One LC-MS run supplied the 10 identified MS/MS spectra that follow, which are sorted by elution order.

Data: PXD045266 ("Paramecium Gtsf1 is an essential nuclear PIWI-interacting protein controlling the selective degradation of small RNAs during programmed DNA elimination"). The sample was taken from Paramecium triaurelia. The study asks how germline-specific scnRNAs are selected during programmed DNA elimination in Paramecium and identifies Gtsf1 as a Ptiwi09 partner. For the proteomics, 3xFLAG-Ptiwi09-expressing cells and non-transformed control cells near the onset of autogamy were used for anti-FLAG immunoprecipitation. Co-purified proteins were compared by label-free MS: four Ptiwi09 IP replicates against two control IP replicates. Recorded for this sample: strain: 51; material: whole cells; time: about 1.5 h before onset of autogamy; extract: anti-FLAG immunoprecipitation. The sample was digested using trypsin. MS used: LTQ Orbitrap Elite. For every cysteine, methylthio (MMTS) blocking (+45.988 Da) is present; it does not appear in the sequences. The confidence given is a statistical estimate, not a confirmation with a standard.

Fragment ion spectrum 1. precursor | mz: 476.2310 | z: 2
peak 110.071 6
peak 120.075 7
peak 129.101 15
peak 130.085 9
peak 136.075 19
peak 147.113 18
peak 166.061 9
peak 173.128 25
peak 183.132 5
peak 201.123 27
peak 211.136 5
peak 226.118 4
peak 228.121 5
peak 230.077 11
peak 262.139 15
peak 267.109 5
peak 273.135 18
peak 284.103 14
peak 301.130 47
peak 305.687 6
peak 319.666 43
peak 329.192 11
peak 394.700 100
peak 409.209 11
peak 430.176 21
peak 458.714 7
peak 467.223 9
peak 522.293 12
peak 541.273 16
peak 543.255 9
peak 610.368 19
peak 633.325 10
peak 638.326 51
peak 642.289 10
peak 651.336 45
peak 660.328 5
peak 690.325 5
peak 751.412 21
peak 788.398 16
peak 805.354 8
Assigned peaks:
m/z 394.70: y6²⁺
m/z 301.13: b2
m/z 651.34: y5
m/z 430.18: b3
m/z 136.08: imm(Y)
m/z 147.11: y1
m/z 273.14: a2
m/z 788.40: y6
m/z 129.10: y1-H2O
m/z 262.14: y2
m/z 522.29: y4
m/z 409.21: y3
m/z 633.33: y5-H2O
m/z 543.26: b4
m/z 467.22: precursor-H2O²⁺
m/z 130.09: y1-NH3
m/z 805.35: b6
m/z 110.07: imm(H)
m/z 690.33: b5
m/z 267.11: int. HE
Sequence: YHELFDK
Confidence: very strong

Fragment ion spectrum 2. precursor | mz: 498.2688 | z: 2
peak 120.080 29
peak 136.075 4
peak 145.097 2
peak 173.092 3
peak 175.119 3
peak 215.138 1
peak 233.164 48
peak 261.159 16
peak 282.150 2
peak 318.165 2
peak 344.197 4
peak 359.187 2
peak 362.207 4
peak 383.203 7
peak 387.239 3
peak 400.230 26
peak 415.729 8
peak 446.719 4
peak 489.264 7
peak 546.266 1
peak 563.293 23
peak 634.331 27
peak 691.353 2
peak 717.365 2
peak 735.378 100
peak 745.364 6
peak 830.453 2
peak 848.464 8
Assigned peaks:
m/z 735.38: y6
m/z 233.16: a2
m/z 120.08: imm(F)
m/z 634.33: y5
m/z 400.23: y3
m/z 563.29: y4
m/z 261.16: b2
m/z 848.46: y7
m/z 415.73: y7-H2O²⁺
m/z 489.26: precursor-H2O²⁺
m/z 383.20: y3-NH3
m/z 362.21: b3
m/z 344.20: b3-H2O
m/z 136.08: imm(Y)
m/z 175.12: y1
m/z 173.09: int. TA
m/z 359.19: y6-H2O²⁺
m/z 717.37: y6-H2O
m/z 282.15: y4²⁺
m/z 830.45: y7-H2O
m/z 145.10: int. TA-CO
m/z 546.27: y4-NH3
m/z 215.14: int. LT
Sequence: FLTAYPQR
Confidence: very strong

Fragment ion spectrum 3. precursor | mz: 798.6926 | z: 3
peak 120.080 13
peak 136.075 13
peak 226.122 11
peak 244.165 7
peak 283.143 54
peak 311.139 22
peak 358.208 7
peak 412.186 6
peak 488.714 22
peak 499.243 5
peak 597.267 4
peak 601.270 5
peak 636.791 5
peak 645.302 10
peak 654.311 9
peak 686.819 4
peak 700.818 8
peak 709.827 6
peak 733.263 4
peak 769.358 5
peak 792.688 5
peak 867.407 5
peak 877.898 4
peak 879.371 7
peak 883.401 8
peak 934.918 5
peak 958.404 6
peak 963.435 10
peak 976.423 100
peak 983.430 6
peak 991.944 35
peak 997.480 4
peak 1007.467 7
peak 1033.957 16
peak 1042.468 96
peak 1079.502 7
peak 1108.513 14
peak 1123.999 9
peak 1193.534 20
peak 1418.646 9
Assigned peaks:
m/z 976.42: y9
m/z 1042.47: y20²⁺
m/z 283.14: a2
m/z 991.94: y19²⁺
m/z 311.14: b2
m/z 488.71: y9²⁺
m/z 1193.53: b11
m/z 1033.96: y20-NH3²⁺
m/z 120.08: imm(F)
m/z 136.08: imm(Y)
m/z 963.44: y18²⁺
m/z 1418.65: b13
m/z 1124.00: y21²⁺
m/z 700.82: b13-H2O²⁺
m/z 358.21: y3
m/z 879.37: y8
m/z 244.17: y2
m/z 983.43: y19-NH3²⁺
m/z 709.83: b13²⁺
m/z 412.19: b3
m/z 958.40: y9-H2O
m/z 636.79: b12-H2O²⁺
m/z 792.69: precursor-H2O³⁺
m/z 867.41: b8
m/z 601.27: y11²⁺
m/z 934.92: y17²⁺
m/z 597.27: b11²⁺
m/z 877.90: y16²⁺
Sequence: FYTGGNARPDNPQPGTCVDNPK
Confidence: very strong

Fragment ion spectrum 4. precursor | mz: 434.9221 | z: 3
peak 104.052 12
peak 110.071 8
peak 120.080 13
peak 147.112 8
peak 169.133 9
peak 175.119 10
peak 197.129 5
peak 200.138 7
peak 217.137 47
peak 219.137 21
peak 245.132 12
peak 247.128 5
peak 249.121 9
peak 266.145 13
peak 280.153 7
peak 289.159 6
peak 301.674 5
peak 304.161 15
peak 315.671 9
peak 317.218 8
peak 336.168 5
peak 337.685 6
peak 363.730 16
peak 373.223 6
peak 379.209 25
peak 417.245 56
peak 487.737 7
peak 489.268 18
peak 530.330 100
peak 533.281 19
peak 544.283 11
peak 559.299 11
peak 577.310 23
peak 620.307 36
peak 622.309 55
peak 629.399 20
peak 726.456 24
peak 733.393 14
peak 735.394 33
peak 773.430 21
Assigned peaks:
m/z 530.33: y4
m/z 417.25: y3
m/z 379.21: b3
m/z 726.46: y6
m/z 577.31: b5
m/z 773.43: b7
m/z 629.40: y5
m/z 363.73: y6²⁺
m/z 304.16: y2
m/z 559.30: b5-H2O
m/z 175.12: y1
m/z 169.13: int. PV-CO
m/z 110.07: imm(H)
m/z 280.15: b5-H2O²⁺
m/z 337.69: b6²⁺
m/z 289.16: b5²⁺
m/z 197.13: int. PV
m/z 336.17: int. HPT
Sequence: LQHPTPVLLER
Confidence: very strong

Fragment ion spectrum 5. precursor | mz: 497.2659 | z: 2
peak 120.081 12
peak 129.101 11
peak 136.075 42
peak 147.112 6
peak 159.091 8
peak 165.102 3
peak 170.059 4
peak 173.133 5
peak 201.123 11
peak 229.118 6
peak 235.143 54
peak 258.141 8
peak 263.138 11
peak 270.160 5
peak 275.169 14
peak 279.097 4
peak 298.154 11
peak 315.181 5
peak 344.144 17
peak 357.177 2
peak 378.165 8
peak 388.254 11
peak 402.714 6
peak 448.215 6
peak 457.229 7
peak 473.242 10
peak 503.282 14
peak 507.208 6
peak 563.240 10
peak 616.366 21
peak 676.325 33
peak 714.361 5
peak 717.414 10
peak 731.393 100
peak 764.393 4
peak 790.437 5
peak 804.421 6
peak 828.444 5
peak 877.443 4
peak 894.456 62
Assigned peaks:
m/z 731.39: y6
m/z 894.46: y7
m/z 235.14: a2
m/z 136.08: imm(Y)
m/z 616.37: y5
m/z 344.14: int. DID
m/z 275.17: y2
m/z 503.28: y4
m/z 388.25: y3
m/z 129.10: y1-H2O
m/z 263.14: b2
m/z 201.12: int. DI-CO
m/z 473.24: b4-H2O
m/z 258.14: y2-NH3
m/z 378.17: b3
m/z 457.23: int. DIDL
m/z 229.12: int. DI
m/z 147.11: y1
m/z 507.21: int. YDID
m/z 714.36: y6-NH3
m/z 279.10: int. YD
m/z 357.18: int. DLQ
Sequence: VYDIDLQK
Confidence: very strong
Further peaks fit a co-eluting peptide: WKIDGSER [z=2] - b2 315.18, y4 448.22, y5 563.24, y6 676.33, y7 804.42

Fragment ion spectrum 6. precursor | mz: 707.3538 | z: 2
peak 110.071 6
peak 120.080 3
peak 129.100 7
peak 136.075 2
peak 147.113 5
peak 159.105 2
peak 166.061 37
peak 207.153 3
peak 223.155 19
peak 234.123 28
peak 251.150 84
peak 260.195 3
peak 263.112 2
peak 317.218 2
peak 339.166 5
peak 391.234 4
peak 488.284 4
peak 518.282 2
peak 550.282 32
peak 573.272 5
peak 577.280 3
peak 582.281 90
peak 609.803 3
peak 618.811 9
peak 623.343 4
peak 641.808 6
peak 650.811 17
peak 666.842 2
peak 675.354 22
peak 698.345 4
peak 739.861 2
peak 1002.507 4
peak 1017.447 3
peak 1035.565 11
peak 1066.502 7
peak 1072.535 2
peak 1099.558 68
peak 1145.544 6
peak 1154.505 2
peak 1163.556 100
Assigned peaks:
m/z 1163.56: y11
m/z 582.28: y11²⁺
m/z 251.15: b2
m/z 1099.56: y11-CH4SO
m/z 550.28: y11-CH4SO²⁺
m/z 675.35: precursor-CH4SO²⁺
m/z 223.16: a2
m/z 650.81: y12²⁺
m/z 618.81: y12-CH4SO²⁺
m/z 1066.50: y10
m/z 110.07: imm(H)
m/z 147.11: y1
m/z 698.35: precursor-H2O²⁺
m/z 488.28: y5
m/z 1002.51: y10-CH4SO
m/z 260.20: y2
m/z 1154.51: b11
m/z 317.22: y3
Sequence: IHPGNM(+15.99)LM(+15.99)GNGLK
Confidence: very strong

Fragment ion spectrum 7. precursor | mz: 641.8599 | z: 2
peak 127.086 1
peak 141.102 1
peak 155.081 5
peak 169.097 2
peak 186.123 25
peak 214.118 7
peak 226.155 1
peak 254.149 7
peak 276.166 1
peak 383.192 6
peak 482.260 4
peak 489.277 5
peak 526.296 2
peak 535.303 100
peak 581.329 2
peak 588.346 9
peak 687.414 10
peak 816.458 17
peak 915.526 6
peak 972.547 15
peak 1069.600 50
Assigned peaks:
m/z 535.30: y10²⁺
m/z 1069.60: y10
m/z 186.12: a2
m/z 816.46: y7
m/z 972.55: y9
m/z 687.41: y6
m/z 588.35: y5
m/z 214.12: b2
m/z 254.15: int. VPG
m/z 383.19: int. PGVE
m/z 915.53: y8
m/z 155.08: int. PG
m/z 489.28: y4
m/z 482.26: int. PGVEV
m/z 526.30: y10-H2O²⁺
m/z 581.33: int. PGVEVV
m/z 276.17: y2
m/z 127.09: int. PG-CO
Sequence: NVPGVEVVNVTR
Confidence: very strong

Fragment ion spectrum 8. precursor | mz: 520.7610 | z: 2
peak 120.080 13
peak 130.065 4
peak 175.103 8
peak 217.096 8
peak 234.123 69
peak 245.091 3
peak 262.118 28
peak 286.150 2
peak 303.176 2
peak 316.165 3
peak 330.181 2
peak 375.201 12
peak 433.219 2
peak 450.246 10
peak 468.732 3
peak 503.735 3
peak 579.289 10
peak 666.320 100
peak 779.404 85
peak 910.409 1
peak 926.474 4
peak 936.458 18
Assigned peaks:
m/z 666.32: y5
m/z 779.40: y6
m/z 234.12: a2
m/z 262.12: b2
m/z 120.08: imm(F)
m/z 375.20: b3
m/z 450.25: y3
m/z 579.29: y4
m/z 926.47: y7
m/z 245.09: b2-NH3
m/z 433.22: y3-NH3
m/z 303.18: y2
m/z 286.15: y2-NH3
Sequence: NFISEFQR
Confidence: very strong

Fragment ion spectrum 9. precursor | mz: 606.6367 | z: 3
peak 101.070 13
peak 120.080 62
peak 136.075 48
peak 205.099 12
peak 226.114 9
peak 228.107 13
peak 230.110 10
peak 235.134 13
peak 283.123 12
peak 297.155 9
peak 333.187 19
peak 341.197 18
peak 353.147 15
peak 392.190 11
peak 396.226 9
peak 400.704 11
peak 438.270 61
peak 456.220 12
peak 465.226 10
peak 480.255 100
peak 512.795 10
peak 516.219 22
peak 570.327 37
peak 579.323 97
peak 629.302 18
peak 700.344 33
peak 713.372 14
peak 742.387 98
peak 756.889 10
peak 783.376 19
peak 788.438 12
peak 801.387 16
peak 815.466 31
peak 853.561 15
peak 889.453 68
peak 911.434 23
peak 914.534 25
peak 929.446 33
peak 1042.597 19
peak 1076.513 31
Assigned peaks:
m/z 480.26: y4
m/z 742.39: y6
m/z 579.32: y5
m/z 889.45: y7
m/z 120.08: imm(F)
m/z 136.08: imm(Y)
m/z 700.34: b6
m/z 929.45: b8
m/z 1076.51: b9
m/z 911.43: b8-H2O
m/z 516.22: b4
m/z 783.38: b7-H2O
m/z 333.19: y3
m/z 629.30: b5
m/z 801.39: b7
m/z 101.07: imm(Q)
m/z 456.22: b8-H2O²⁺
m/z 392.19: b7-H2O²⁺
m/z 465.23: b8²⁺
Sequence: TNHYLATQFYVFTGR
Confidence: very strong

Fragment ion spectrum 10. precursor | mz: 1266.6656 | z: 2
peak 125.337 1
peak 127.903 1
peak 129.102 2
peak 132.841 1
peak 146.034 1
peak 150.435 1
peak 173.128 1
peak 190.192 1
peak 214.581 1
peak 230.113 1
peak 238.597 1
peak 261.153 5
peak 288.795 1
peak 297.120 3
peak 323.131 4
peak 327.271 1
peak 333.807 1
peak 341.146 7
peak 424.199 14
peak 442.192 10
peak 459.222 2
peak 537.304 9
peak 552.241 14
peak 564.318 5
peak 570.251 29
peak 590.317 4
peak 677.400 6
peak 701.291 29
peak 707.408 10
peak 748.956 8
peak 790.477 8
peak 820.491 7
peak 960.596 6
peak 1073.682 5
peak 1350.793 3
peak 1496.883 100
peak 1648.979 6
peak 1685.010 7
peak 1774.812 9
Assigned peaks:
m/z 1496.88: y13
m/z 701.29: b6
m/z 570.25: b5
m/z 552.24: b5-H2O
m/z 442.19: b4
m/z 707.41: y6
m/z 537.30: y4
m/z 820.49: y7
m/z 341.15: b3
m/z 677.40: int. PPQQLI
m/z 261.15: y2
m/z 459.22: int. TQTQ
m/z 129.10: y1-H2O
m/z 230.11: int. TQ
Sequence: (-17.03)-QTQTQMFSTPPQQLILGIIYNK
Confidence: strong